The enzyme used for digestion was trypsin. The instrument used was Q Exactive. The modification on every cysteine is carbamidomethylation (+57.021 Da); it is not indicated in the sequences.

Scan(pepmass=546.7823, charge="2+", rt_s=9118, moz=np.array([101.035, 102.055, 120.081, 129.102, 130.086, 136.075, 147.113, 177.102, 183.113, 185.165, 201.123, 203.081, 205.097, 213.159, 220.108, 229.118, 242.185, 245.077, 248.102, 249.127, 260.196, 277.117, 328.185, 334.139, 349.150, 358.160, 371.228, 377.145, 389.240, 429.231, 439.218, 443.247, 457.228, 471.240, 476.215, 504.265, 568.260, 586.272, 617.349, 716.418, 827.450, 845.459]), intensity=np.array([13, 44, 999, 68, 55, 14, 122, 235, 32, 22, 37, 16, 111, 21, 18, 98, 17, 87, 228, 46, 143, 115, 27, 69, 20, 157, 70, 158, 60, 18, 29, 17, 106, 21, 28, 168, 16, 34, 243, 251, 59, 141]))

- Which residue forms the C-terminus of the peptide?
  Lysine, i.e. K.

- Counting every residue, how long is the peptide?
  A total of 9 residues.

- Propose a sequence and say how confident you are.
  [Carbamyl]-GFEVIDEIK (highly likely, 85%); else none of these (less likely, 15%)

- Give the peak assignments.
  [(101.035, "b1"), (102.055, "imm E"), (120.081, "imm F"), (129.102, "y1-18"), (130.086, "y1-17"), (147.113, "y1"), (185.165, "internal-VI-28"), (201.123, "internal-EV-28"), (213.159, "internal-VI"), (220.108, "a2"), (229.118, "internal-EV"), (242.185, "y2-18"), (245.077, "internal-DE"), (248.102, "b2"), (260.196, "y2"), (277.117, "internal-FE"), (328.185, "internal-VID"), (349.150, "a3"), (358.160, "internal-IDE"), (371.228, "y3-18"), (377.145, "b3"), (389.240, "y3"), (457.228, "internal-EVID"), (476.215, "b4"), (504.265, "y4"), (617.349, "y5"), (716.418, "y6"), (827.450, "y7-18"), (845.459, "y7")]

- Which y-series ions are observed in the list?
  y1, y2, y3, y4, y5, y6 and y7.

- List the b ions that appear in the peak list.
  b1, b2, b3 and b4.

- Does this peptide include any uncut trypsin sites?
  No missed sites.

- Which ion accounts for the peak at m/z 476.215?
  The peak at m/z 476.215 is b4: the first 4 residues (GFEV), charge 1+.